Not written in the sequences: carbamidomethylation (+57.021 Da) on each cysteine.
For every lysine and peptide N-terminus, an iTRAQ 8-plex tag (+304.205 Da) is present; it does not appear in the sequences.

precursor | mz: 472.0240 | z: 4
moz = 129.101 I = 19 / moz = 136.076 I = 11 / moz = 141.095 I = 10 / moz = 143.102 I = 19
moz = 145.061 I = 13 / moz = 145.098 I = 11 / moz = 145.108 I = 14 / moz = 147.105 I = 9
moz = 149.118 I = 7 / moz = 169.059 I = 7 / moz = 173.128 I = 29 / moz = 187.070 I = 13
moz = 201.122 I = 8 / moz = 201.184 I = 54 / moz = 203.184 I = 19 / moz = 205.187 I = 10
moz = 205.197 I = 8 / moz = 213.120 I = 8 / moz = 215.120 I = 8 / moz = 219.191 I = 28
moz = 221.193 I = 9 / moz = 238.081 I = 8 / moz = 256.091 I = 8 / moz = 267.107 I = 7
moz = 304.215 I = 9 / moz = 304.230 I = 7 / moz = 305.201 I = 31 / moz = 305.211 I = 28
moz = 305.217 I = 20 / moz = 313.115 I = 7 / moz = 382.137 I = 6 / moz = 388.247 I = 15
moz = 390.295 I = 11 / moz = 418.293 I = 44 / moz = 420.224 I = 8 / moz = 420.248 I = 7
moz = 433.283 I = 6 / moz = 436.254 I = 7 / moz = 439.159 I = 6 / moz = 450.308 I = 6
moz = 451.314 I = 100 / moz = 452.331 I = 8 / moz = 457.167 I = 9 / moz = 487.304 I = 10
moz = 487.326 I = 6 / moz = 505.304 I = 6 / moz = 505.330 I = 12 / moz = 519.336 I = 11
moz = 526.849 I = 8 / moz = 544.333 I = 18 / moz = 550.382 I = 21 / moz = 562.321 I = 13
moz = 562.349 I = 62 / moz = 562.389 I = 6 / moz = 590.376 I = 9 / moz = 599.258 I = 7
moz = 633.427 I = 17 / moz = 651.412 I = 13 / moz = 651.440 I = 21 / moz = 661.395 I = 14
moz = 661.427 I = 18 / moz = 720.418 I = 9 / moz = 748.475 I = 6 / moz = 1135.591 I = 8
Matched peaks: 451.31 = y1 +K | 550.38 = y2 +V | 651.44 = y3 +T | 418.29 = b1 +I | 505.33 = b2 +S | 562.35 = b3 +G | 661.43 = b4 +V | 748.48 = b5 +S | 1135.59 = b10 | 633.43 = y3-H2O | 487.33 = b2-H2O | 544.33 = b3-H2O | 390.30 = a1 | 305.21 = tag ion
Match: ISGVSGEGSGVTVK [very strong, 99%]
Explained intensity: 39%; Backbone bonds with an ion: 9 of 13; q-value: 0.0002; Protein match: OCEL domain-containing protein (Ahy_A09g046317, A0A445BPG3); Protein positions: 2014-2027; Species: Arachis hypogaea; Neutral mass: 1884.067 Da

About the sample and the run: Taxon: Arachis hypogaea. Sample details: run type: fraction series; material: shell; extract: high-pH reversed-phase peptide fraction; itraq channels: mixed treatment conditions. Digest: trypsin. Run on TripleTOF 5600.